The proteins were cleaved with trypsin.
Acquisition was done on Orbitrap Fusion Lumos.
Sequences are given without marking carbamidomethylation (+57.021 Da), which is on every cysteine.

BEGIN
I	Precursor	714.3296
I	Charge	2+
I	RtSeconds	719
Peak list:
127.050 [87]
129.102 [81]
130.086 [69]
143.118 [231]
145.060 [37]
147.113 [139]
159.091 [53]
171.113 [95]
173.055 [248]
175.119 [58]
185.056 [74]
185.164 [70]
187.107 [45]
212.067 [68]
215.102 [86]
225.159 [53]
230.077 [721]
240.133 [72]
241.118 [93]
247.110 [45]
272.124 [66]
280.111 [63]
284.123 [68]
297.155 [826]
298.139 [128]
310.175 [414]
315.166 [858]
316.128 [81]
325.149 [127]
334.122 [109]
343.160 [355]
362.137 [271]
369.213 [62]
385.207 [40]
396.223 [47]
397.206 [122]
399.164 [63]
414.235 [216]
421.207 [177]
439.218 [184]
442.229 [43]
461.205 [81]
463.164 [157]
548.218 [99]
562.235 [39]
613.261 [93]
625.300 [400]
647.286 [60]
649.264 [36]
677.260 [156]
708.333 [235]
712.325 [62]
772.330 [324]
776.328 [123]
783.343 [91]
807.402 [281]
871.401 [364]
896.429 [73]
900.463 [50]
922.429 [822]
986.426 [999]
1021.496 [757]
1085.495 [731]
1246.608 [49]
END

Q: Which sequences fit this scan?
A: GDGLVDVM[+15.9949]WEYK (99%)

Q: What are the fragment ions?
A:
m/z 129.102: y1-H2O
m/z 130.086: y1-NH3
m/z 143.118: internal GL-CO
m/z 145.060: a2
m/z 147.113: y1
m/z 159.091: W immonium
m/z 171.113: internal GL
m/z 173.055: b2
m/z 187.107: internal VD-CO
m/z 212.067: b3-H2O
m/z 215.102: internal VD
m/z 230.077: b3
m/z 247.110: internal VM[+15.9949]
m/z 310.175: y2
m/z 315.166: a4
m/z 316.128: internal WE
m/z 325.149: b4-H2O
m/z 334.122: internal M[+15.9949]W
m/z 343.160: b4
m/z 362.137: internal DVM[+15.9949]
m/z 385.207: internal DGLV
m/z 414.235: a5
m/z 421.207: y3-H2O
m/z 439.218: y3
m/z 442.229: b5
m/z 461.205: internal VDVM[+15.9949]
m/z 463.164: internal M[+15.9949]WE
m/z 548.218: internal DVM[+15.9949]W
m/z 562.235: internal VM[+15.9949]WE
m/z 625.300: y4
m/z 708.333: y5-CH4SO
m/z 772.330: y5
m/z 807.402: y6-CH4SO
m/z 871.401: y6
m/z 922.429: y7-CH4SO
m/z 986.426: y7
m/z 1021.496: y8-CH4SO
m/z 1085.495: y8

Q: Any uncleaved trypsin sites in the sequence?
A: None present.

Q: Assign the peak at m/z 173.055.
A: Ion b2 is the peak at m/z 173.055: the first 2 residues (GD), charge 1+.

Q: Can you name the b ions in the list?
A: b2, b3, b4 and b5.